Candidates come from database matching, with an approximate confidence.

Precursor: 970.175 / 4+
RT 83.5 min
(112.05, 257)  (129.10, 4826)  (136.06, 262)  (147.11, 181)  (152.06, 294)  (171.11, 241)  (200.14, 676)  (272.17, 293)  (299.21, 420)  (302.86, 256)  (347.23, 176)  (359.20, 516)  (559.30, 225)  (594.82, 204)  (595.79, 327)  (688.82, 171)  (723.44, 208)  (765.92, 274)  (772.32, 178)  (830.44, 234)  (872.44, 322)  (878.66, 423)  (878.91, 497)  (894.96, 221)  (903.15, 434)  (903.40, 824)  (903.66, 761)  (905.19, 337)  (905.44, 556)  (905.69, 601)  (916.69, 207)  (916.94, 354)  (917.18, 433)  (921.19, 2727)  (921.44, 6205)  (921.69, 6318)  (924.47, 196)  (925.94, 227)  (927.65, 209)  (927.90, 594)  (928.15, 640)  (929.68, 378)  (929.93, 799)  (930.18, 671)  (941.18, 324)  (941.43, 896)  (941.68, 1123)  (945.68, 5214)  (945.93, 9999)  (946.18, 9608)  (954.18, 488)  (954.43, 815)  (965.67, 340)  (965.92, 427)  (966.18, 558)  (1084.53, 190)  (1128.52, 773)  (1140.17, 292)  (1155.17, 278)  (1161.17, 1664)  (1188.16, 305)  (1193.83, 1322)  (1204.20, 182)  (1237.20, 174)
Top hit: VAKPDLVHQEAVDKEESYES(ph)S(ph)GEHESLTM(ox)ESLK (0.50); or VAKPDLVHQEAVDKEES(ph)YESS(ph)GEHESLTM(ox)ESLK (0.15); or VAKPDLVHQEAVDKEESY(ph)ESS(ph)GEHESLTM(ox)ESLK (0.10)
Precursor neutral mass: 3876.671 Da
Peaks accounted for for the first candidate: y1-H2O (129.10); y1 (147.11); b2 (171.11); b3 (299.21); y3 (347.23); b10++ (559.30); b11++ (594.82); y10++ (595.79); y12++ (688.82); b7 (723.44); b14++ (765.92); y13++ (772.32); b15++ (830.44); b16++ (894.96); y8 (924.47); y31++++ (927.65); y31++++ iso1 (927.90); y31++++ iso2 (928.15); parent-H3PO4++++ (945.68); parent-H3PO4++++ iso1 (945.93); parent-H3PO4++++ iso2 (946.18); parent-CH4SO++++ (954.18); parent-CH4SO++++ iso1 (954.43); parent-H2O++++ (965.67); parent-NH3++++ (965.92); parent-NH3++++ iso1 (966.18); b19++ (1084.53); y30+++ (1193.83)

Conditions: The sample analysed here came from Homo sapiens. The sample: material: brain tissue, entorhinal cortex; clinical group: Alzheimer's disease (Braak stage III-IV); extract: Fe(III)-IMAC phosphopeptide enrichment. The enzyme used for digestion was trypsin. Recorded with HCD fragmentation (instrument: Q Exactive HF).